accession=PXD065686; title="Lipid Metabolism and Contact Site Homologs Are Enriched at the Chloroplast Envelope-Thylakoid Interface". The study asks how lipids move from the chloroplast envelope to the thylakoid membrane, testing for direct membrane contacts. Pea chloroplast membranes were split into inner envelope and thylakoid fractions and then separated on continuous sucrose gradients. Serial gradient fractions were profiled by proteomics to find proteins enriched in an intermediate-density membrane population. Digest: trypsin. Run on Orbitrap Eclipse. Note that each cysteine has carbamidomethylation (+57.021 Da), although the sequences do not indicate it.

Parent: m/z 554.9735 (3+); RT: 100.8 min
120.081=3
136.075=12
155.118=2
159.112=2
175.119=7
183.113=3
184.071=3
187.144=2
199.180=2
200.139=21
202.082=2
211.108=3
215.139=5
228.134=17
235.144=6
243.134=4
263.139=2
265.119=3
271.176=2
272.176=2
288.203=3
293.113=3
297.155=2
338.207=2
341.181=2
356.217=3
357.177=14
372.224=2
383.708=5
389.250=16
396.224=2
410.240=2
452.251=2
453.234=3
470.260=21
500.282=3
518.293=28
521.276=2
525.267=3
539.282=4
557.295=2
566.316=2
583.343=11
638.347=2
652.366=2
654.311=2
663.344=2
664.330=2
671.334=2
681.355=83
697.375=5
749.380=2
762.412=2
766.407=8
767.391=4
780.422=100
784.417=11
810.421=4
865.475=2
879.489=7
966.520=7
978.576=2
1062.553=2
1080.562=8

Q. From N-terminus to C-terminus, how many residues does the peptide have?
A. Length: 14 residues.

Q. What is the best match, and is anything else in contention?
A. NLELINSVVYETLR
ID confidence: 99%

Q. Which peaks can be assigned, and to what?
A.
- Y immonium, 136.08
- y1+, 175.12
- internal-NS-H2O, 184.07
- internal-TL-CO, 187.14
- a2+, 200.14
- internal-NS, 202.08
- b2-NH3+, 211.11
- internal-TL, 215.14
- b2+, 228.13
- internal-VY-CO, 235.14
- internal-LE, 243.13
- internal-VY, 263.14
- internal-YE-CO, 265.12
- y2-NH3+, 271.18
- y2+, 288.20
- internal-YE, 293.11
- internal-LEL-H2O, 338.21
- y5++, 341.18
- internal-LEL, 356.22
- b3+, 357.18
- y3-NH3+, 372.22
- y3+, 389.25
- b4-H2O+, 452.25
- b4-NH3+, 453.23
- b4+, 470.26
- y4-H2O+, 500.28
- y4+, 518.29
- b5-NH3+, 566.32
- b5+, 583.34
- y5-H2O+, 663.34
- y5-NH3+, 664.33
- y5+, 681.36
- y6-H2O+, 762.41
- b7-H2O+, 766.41
- b7-NH3+, 767.39
- y6+, 780.42
- b7+, 784.42
- b8-H2O+, 865.48
- y7+, 879.49
- y8+, 966.52
- y9-H2O+, 1062.55
- y9+, 1080.56

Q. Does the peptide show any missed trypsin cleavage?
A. It has none.

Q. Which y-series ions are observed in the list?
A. y1, y2, y3, y4, y5, y6, y7, y8 and y9.

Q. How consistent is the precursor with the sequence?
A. A theoretical m/z of 554.9736 puts the error at -0.1 ppm.